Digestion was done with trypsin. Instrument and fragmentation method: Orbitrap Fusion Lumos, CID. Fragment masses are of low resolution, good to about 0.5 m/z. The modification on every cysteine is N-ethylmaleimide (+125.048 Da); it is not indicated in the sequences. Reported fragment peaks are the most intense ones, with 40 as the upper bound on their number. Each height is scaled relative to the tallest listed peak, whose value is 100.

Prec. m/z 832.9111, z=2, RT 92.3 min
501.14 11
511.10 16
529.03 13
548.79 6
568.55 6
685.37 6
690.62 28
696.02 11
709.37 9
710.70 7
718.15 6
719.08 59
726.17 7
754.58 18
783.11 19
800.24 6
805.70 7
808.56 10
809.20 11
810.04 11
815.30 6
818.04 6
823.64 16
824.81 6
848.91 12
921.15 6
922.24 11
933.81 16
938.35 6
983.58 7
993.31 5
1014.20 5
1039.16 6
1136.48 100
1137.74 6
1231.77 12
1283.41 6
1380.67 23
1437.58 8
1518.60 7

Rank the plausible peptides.
VGAGPFPTELFDETGK
Estimated confidence: 99%

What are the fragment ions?
mz,ion
696.02,y6
809.20,y7
938.35,y8
1136.48,y10
568.55,y10²⁺
1283.41,y11
1380.67,y12
690.62,y12²⁺
1437.58,y13
719.08,y13²⁺
754.58,y14²⁺
783.11,y15²⁺
529.03,b6
1518.60,b15
511.10,b6-H2O
709.37,b8-H2O
501.14,a6
823.64,parent-H2O²⁺

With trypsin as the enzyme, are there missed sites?
Count: 0.

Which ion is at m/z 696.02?
The peak at m/z 696.02 comes from y6, that is, the last 6 residues (FDETGK), charge 1+.